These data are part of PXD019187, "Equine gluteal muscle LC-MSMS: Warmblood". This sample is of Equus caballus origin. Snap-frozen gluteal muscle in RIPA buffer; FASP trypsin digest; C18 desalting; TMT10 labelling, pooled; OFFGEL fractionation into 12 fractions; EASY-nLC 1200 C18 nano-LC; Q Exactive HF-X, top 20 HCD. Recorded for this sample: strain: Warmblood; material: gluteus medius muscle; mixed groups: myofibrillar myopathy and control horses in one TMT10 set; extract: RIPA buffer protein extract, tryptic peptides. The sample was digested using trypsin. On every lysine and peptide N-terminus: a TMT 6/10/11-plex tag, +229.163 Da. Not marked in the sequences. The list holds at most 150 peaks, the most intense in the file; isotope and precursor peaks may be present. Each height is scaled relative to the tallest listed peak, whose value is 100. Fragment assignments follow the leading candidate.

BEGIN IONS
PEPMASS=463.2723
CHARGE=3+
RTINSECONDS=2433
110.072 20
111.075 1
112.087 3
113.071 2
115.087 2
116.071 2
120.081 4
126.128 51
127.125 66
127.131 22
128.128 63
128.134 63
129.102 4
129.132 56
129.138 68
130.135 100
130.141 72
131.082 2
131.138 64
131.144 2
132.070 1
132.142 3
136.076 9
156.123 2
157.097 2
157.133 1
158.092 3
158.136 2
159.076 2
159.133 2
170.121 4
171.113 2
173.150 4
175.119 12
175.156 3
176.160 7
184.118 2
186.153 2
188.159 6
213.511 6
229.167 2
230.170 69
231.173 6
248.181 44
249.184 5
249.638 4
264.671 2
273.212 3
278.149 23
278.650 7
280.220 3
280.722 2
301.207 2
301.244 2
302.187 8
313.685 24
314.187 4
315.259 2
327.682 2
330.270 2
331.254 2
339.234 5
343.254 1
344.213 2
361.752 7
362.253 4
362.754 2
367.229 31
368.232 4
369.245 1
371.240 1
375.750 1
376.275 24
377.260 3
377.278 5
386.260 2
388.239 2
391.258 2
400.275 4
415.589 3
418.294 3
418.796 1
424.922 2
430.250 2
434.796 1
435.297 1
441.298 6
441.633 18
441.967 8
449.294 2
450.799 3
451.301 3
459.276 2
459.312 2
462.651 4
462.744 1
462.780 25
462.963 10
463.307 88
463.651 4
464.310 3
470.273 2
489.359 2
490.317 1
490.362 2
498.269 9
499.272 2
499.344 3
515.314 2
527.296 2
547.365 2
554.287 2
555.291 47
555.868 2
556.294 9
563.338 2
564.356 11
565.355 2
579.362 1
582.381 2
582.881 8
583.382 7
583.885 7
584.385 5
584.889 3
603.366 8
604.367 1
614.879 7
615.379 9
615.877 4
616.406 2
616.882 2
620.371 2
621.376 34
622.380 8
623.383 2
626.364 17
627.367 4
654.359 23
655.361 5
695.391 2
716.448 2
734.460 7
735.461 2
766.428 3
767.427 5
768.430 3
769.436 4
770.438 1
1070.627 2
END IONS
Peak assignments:
y1 +K 376.275
y3 +TS 564.356
y4 +G 621.376
y5 +L 734.460
b1 +H 367.229
b1^2 184.118
b2 +M 498.269
b2^2 249.638
b3 +G 555.291
b3^2 278.149
b4 +V 654.359
b4^2 327.682
y4-18 603.366
y4-18^2 302.187
y5-18 716.448
a1 339.234
a2 470.273
a3 527.296
a4 626.364
internal-GV-28 129.102
internal-GT-28 131.082
internal-GV 157.097
internal-GT 159.076
internal-LG 171.113
imm(H) 110.072
tag ion 230.170
reporter 126.128
reporter 127.125
reporter 127.131
reporter 128.128
reporter 128.134
reporter 129.132
reporter 129.138
reporter 130.135
reporter 130.141
reporter 131.138
reporter 131.144
imm(H) isotope 111.075
reporter isotope 132.142
tag ion isotope 231.173
b3^2 isotope 278.650
b1 isotope 368.232
y1 isotope 377.278
b2 isotope 499.272
b3 isotope 556.294
y3 isotope 565.355
y4-18 isotope 604.367
y4 isotope 622.380
y4 2nd isotope 623.383
a4 isotope 627.367
b4 isotope 655.361
y5 isotope 735.461
Potential peptides:
1) HMGVLGTSK | very high
Modified residues: only the fixed ones; Calculated mass: 1386.8059 Da; Precursor mass error: -7.8 ppm; Intensity explained: 68%; Bonds covered: 7 of 8; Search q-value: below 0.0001; Source protein: Phosphorylase b kinase regulatory subunit (PHKA1, A0A3Q2IC82); Protein positions: 501-509; Organism: Equus caballus; Observed mass: 1386.795 Da